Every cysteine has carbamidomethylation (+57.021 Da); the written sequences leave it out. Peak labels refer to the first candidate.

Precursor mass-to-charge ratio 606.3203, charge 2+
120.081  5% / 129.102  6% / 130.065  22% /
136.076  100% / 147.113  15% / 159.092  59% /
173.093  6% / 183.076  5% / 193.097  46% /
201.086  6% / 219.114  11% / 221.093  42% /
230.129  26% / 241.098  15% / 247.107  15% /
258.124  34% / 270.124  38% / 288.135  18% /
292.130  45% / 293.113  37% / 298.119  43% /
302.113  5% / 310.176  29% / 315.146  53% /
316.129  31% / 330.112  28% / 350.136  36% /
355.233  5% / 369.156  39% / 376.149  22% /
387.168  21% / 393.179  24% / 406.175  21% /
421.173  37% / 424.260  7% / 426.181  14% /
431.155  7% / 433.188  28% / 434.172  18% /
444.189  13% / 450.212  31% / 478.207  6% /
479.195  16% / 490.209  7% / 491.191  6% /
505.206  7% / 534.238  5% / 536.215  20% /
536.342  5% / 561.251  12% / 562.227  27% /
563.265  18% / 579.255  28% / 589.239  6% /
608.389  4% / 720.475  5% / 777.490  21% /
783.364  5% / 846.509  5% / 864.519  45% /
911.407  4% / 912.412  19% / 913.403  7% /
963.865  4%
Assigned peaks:
129.10 y1-18
136.08 imm Y
147.11 y1
173.09 a2
183.08 b2-18
201.09 b2
310.18 y2
330.11 b3-18
355.23 internal GLAL
536.34 y4
720.48 y6
777.49 y7
846.51 y8-18
864.52 y8
Rank 1: EAM[Oxidation]SGLALIYK
Confidence: secure
Precursor error: -0.6 ppm; Intensity explained: 21%; Cleavages seen: 7 of 10; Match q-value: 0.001; Neutral mass: 1210.626 Da

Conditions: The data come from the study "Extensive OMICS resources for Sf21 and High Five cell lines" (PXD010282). The study's record names Spodoptera frugiperda and Trichoplusia ni. Sample details: strain: High Five; material: cells; extract: tryptic peptides, high pH reversed-phase prefractionated; method: MaxQuant Andromeda peak list, HCD FTMS. Enzymatic digestion was performed using trypsin. These are deconvoluted peaks, so an ion of higher charge, the precursor included, can appear at its 1+ m/z.